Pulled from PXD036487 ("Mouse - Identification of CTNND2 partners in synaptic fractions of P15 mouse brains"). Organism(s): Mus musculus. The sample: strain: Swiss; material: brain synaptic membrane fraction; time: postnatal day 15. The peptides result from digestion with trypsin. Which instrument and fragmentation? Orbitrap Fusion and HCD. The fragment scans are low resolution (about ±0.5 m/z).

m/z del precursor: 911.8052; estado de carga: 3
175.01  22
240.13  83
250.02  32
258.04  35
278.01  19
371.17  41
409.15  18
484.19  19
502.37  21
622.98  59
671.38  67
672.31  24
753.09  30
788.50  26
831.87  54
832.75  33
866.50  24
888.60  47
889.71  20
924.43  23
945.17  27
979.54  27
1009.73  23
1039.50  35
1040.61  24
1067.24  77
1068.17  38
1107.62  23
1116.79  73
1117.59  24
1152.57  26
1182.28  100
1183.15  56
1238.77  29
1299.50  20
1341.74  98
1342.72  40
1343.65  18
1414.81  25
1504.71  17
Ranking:
1. ASVIMVDELLSAYPHQLSFSEAGLR (prob. 99%)
Calculated mass: 2732.3844 Da; Share of listed intensity explained: 71%; Bonds covered: 15 of 24; Protein's organism: Mus musculus; Residues whose order the peaks leave open: A1-V3, S11-A12, S18-L24
Annotated peaks: 175.01 is y_1, 240.13 is b_3-18, 258.04 is b_3, 371.17 is b_4, 484.19 is b_5-18, 502.37 is b_5 or y_13(3+), 622.98 is y_11(2+), 671.38 is y_12(2+), 753.09 is y_13(2+), 788.50 is y_14(2+) or y_21(3+), 831.87 is y_15(2+), 866.50 is y_8, 888.60 is y_16(2+), 945.17 is y_17(2+), 979.54 is y_9, 1009.73 is y_18(2+), 1067.24 is y_19(2+), 1107.62 is y_10, 1116.79 is y_20(2+), 1182.28 is y_21(2+), 1238.77 is y_22(2+), 1341.74 is y_12, 1342.72 is y_12 isotope, 1504.71 is y_13